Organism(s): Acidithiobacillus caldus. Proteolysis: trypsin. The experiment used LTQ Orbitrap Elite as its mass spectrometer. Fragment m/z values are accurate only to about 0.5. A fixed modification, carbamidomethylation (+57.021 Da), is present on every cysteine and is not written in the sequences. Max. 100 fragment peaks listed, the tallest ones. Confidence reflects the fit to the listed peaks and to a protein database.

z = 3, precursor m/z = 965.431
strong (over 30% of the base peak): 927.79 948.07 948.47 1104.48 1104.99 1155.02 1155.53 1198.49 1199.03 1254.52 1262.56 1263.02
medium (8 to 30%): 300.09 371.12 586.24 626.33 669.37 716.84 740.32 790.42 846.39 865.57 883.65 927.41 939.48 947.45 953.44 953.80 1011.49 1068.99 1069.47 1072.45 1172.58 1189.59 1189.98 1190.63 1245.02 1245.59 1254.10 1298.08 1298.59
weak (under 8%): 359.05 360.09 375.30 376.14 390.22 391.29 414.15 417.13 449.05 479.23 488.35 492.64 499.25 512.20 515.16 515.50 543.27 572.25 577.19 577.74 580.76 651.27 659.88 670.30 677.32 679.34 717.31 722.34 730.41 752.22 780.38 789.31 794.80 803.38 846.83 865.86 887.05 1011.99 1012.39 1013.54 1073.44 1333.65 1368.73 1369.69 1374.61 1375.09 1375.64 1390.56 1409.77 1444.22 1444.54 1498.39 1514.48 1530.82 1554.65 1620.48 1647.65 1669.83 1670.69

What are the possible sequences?
(carb)-ANAAQSTADQAMSTANSANQKAEEANEK - good

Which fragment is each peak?
300.09 b3
371.12 b4
390.22 y3
499.25 b5
572.25 y5-H2O
580.76 y10²⁺
586.24 b6
659.88 y12²⁺
669.37 b7-H2O
716.84 y13²⁺
740.32 b8-H2O
790.42 y7
846.39 y16²⁺
927.79 y27³⁺
947.45 y18²⁺
1011.49 y19²⁺
1068.99 y20²⁺
1072.45 b11
1073.44 b11 isotope
1104.48 y21²⁺
1155.02 y22²⁺
1189.59 y23-H2O²⁺
1199.03 y23²⁺
1263.02 y24²⁺
1298.08 y25²⁺
1333.65 y26²⁺
1390.56 y27²⁺
1444.54 b15-H2O

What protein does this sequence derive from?
Lipoprotein (BAE27_07900, A0A1E7YZ59), residues 63 to 90.

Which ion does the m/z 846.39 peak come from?
Ion y16²⁺ is the peak at m/z 846.39: the last 16 residues (STANSANQKAEEANEK), charge 2+.

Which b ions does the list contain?
b3, b4, b5, b6 and b11.

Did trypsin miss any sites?
The count is 1, after K21.